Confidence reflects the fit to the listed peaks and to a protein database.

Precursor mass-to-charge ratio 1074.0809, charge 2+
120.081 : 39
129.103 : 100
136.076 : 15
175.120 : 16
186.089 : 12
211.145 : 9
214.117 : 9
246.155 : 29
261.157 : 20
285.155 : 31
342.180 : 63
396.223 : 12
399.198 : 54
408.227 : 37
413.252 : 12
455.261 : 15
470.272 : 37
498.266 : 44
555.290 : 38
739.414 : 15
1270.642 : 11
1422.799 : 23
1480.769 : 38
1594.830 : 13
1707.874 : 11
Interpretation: [+57.0215]-VGQGVINPLSSEAVALFFNK
Match probability: 0.40
Measured neutral mass: 2146.147 Da
Assignments:
| m/z | ion |
|---|---|
| 261.157 | y2+ +NK |
| 408.227 | y3+ +F |
| 555.290 | y4+ +F |
| 739.414 | y6+ +AL |
| 214.117 | b2+ +[+57.0215]-VG |
| 342.180 | b3+ +Q |
| 399.198 | b4+ +G |
| 498.266 | b5+ +V |
| 129.103 | a1+ |
| 470.272 | a5+ |
| 186.089 | internal GQ |
| 211.145 | internal PL |
| 285.155 | internal QGV |
| 120.081 | imm F |

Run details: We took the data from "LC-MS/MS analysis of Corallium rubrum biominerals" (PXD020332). The sample was prepared from Corallium rubrum. Sample conditions: material: axial skeleton; extract: insoluble organic matrix (acetic acid insoluble); setting: aquarium-cultured colonies, 18 °C seawater. Cleavage enzyme: trypsin. For these measurements the instrument was Q Exactive HF.